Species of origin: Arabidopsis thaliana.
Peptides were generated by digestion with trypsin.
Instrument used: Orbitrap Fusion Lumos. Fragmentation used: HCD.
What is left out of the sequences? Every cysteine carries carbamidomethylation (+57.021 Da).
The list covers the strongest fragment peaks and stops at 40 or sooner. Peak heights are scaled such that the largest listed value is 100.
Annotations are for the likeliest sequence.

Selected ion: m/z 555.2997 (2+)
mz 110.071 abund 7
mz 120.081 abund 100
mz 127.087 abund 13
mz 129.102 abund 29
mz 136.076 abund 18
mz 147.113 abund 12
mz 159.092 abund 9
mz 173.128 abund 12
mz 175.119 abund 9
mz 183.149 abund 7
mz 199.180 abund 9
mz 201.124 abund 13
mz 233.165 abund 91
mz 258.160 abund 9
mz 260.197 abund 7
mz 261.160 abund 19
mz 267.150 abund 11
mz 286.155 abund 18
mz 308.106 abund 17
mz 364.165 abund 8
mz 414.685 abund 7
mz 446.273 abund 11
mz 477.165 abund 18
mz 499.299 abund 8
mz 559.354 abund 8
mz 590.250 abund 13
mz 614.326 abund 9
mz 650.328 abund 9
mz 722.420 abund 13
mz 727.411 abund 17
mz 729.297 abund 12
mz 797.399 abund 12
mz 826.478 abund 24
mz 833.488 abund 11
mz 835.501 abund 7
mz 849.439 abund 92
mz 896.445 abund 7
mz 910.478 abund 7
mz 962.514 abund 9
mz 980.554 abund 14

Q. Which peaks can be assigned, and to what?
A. 120.081 is imm F, 849.439 is y7, 233.165 is a2, 129.102 is y1-H2O, 261.160 is b2, 477.165 is int SMEE, 201.124 is int IS, 147.113 is y1, 173.128 is int IS-CO, 962.514 is y8, 260.197 is y2

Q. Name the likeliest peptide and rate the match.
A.
1) FISMEEIIK (prob. 99%)